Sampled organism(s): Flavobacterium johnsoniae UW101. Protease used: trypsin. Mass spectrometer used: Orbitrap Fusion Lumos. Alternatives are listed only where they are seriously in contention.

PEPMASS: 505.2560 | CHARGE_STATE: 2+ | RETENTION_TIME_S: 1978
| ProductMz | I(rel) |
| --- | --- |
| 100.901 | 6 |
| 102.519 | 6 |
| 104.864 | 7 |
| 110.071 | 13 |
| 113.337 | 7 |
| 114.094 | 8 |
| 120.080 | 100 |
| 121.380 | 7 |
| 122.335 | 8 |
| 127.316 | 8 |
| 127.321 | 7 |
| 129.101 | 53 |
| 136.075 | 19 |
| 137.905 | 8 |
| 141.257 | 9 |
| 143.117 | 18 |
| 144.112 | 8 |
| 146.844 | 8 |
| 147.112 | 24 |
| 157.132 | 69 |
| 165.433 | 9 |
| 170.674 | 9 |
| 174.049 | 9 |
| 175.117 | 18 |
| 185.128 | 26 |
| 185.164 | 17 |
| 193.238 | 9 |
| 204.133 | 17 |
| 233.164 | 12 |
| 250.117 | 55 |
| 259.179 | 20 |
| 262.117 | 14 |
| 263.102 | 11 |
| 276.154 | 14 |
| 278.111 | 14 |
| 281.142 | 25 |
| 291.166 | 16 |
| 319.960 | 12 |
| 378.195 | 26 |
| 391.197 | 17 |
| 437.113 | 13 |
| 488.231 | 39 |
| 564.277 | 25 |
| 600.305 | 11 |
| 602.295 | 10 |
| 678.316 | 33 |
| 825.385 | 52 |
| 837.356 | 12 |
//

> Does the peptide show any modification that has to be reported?
Negative.

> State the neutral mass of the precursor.
Multiplying (m/z − 1.00728) by 2 gives a neutral mass of 1008.497 Da.

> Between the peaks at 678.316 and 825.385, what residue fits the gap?
The gap equals 147.069 and corresponds to phenylalanine (F), which has a residue mass of 147.068.

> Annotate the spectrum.
120.08 (imm F), 129.10 (y1-H2O), 147.11 (y1), 157.13 (a2), 185.13 (b2), 204.13 (y2), 262.12 (int FN), 291.17 (y3), 378.20 (y4), 564.28 (y5), 678.32 (y6), 825.39 (y7)

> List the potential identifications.
ALFNWSSGK, 0.99